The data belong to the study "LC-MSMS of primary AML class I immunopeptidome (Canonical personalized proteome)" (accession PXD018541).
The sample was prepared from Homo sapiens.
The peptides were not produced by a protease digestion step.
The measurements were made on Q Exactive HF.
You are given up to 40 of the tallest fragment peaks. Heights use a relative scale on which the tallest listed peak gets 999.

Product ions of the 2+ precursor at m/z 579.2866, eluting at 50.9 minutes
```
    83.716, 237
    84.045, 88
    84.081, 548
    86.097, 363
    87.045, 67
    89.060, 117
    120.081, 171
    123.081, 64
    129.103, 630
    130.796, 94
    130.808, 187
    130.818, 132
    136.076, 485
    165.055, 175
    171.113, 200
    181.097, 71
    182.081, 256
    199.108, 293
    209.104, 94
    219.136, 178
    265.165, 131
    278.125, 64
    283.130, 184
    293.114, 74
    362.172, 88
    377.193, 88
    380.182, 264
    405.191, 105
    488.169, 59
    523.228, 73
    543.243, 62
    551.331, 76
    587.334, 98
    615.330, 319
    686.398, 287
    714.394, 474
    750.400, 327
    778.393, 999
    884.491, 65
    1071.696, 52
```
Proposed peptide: RTM(+15.99)PIYPTY
Certainty: 0.99
Not ruled out: none
Modified residues: oxidation on M3
Formula: C53H80N12O15S
Monoisotopic mass: 1156.5587 Da
Share of listed intensity explained: 49%
Bond coverage: 5 of 8
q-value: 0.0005
Species: Homo sapiens
Measured neutral mass: 1156.559 Da
Order taken from the database: R1-M3, P4-I5
Assigned peaks:
86.097  imm(L/I)
136.076  imm(Y)
182.081  y1
283.130  y2
362.172  y3-H2O
380.182  y3
405.191  b3
543.243  y4
551.331  b5-CH4SO
587.334  a5
615.330  b5
714.394  b6-CH4SO
750.400  a6
778.393  b6